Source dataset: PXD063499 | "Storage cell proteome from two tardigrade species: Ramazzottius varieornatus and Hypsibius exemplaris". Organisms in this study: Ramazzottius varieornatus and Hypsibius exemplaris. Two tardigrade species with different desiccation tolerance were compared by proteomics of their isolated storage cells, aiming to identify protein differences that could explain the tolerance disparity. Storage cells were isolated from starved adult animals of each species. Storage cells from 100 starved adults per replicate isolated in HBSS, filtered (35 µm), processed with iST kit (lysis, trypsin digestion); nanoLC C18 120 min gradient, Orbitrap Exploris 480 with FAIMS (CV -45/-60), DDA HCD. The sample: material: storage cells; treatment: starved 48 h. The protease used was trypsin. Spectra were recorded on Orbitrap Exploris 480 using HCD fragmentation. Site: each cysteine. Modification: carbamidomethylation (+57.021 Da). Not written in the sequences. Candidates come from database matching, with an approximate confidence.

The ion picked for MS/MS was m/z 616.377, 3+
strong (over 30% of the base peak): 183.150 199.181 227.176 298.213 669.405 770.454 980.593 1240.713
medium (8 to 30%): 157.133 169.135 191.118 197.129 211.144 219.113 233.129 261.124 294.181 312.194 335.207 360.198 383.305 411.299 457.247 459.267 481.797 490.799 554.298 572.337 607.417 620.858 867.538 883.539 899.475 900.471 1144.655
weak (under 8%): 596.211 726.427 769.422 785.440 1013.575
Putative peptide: LLAIPVPYPITPIVANR (near certain)
PTMs: none | Elemental formula: C89H147N21O21 | Calculated mass: 1846.1080 Da | Explained intensity: 89% | Bond coverage: 11 of 16 | Protein's organism: Ramazzottius varieornatus
Assigned peaks: {"169.14": "PV-CO internal", "183.15": "IP-CO internal", "197.13": "PV internal", "199.18": "a2", "211.14": "IP internal", "227.18": "b2", "233.13": "PY-CO internal", "261.12": "PY internal", "294.18": "PVP internal", "298.21": "b3", "312.19": "PIT internal", "335.21": "y6++", "360.20": "y3", "383.31": "a4", "411.30": "b4", "457.25": "PVPY internal", "459.27": "y4", "481.80": "y9-H2O++", "490.80": "y9++", "554.30": "PVPYP internal", "572.34": "y10++", "607.42": "b6", "620.86": "y11++", "669.41": "y6", "770.45": "y7", "867.54": "b8", "883.54": "y8", "980.59": "y9", "1240.71": "y11"}